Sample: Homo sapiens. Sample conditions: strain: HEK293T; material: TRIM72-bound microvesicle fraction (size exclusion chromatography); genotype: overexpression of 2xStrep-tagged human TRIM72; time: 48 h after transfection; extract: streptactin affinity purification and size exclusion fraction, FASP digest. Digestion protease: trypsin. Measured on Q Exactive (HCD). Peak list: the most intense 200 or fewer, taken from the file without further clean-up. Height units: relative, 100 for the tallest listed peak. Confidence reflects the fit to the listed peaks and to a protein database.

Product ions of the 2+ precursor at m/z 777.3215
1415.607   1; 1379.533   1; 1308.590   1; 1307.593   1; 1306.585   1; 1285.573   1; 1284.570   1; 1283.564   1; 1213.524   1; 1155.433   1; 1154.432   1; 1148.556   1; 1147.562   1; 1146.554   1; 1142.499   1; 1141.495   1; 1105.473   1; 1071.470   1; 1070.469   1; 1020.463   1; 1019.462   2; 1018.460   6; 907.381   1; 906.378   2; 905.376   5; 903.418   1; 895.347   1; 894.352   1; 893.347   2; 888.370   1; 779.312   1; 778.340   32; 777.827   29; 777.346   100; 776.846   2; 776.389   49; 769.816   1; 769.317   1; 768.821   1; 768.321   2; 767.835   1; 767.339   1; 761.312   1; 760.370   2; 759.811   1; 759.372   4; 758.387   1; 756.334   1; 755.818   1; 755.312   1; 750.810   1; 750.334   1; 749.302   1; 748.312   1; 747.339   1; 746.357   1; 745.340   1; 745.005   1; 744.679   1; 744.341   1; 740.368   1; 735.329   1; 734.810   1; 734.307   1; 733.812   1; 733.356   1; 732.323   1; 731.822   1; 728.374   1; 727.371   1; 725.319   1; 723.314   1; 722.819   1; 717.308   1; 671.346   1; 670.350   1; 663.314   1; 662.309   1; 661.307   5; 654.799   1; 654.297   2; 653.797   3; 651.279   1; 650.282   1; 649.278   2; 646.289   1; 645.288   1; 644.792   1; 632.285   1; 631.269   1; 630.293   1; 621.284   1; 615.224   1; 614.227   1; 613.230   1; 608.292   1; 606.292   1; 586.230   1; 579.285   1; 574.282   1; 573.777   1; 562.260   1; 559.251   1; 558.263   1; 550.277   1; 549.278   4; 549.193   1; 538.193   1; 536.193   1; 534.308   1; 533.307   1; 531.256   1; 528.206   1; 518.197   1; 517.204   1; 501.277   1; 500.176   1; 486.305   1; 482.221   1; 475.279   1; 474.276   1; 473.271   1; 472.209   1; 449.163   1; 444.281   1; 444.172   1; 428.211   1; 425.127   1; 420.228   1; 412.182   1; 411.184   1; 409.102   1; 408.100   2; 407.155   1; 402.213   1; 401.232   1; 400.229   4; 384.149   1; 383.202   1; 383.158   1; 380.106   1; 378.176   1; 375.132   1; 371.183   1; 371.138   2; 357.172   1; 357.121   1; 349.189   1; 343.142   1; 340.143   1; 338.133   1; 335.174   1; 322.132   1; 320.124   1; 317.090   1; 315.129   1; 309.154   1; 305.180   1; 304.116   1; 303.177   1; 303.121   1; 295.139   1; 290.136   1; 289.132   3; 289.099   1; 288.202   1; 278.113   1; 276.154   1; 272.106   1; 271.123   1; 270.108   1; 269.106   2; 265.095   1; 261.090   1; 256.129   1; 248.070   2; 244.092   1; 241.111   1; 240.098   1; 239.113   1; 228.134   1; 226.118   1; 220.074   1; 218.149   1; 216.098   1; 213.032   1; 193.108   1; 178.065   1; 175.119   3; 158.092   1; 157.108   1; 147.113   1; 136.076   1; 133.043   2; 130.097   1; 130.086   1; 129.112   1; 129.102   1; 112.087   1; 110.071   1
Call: SC(cam)C(cam)KLEDC(cam)TPQR 0.90
PTMs: carbamidomethylation on C2, carbamidomethylation on C3 and carbamidomethylation on C8 | Chemical formula: C59H100N20O23S3 | Intensity explained: 20% | Backbone bonds with an ion: 10 of 11 | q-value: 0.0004 | Source protein: Tetraspanin-6 (TSPAN6, O43657) | Protein's organism: Homo sapiens | Stretches of unproven order: E6-D7
Interpreted peaks: 1018.460 (y8+), 905.376 (y7+), 661.307 (y5+), 400.229 (y3+), 289.132 (internal C(cam)K), 653.797 (y10++), 175.119 (y1+), 133.043 (immonium C(cam)), 649.278 (b5+), 893.347 (b7+), 248.070 (b2+), 1019.462 (y8+ M+1), 408.100 (b3+), 654.297 (y10++ M+1), 906.378 (y7+ M+1), 768.321 (precursor-H2O++), 768.821 (precursor-H2O++ M+1), 662.309 (y5+ M+1), 1146.554 (y9+), 536.193 (b4+), 1306.585 (y10+), 733.812 (y11++), 501.277 (y4+), 631.269 (b5-H2O+), 894.352 (b7+ M+1), 769.317 (precursor-H2O++ M+2), 573.777 (y9++), 1147.562 (y9+ M+1), 1154.432 (b9+), 650.282 (b5+ M+1), 1307.593 (y10+ M+1), 907.381 (y7+ M+2), 734.307 (y11++ M+1), 383.202 (y3-NH3+), 654.799 (y10++ M+2), 1020.463 (y8+ M+2), 290.136 (internal C(cam)K M+1), 401.232 (y3+ M+1), 1155.433 (b9+ M+1), 645.288 (y10-NH3++), 158.092 (y1-NH3+), 220.074 (a2+), 531.256 (internal C(cam)KLE), 1308.590 (y10+ M+2), 112.087 (immonium R-NH3), 663.314 (y5+ M+2), 621.284 (a5+), 409.102 (b3+ M+1), 574.282 (y9++ M+1), 895.347 (b7+ M+2), 644.792 (y10-H2O++), 402.213 (internal C(cam)KL), 1148.556 (y9+ M+2), 157.108 (y1-H2O+), 769.816 (precursor-H2O++ M+3), 303.177 (y2+), 226.118 (internal PQ), 1379.533 (b11+), 449.163 (internal C(cam)C(cam)K), 380.106 (a3+), 129.112 (immonium R), 734.810 (y11++ M+2)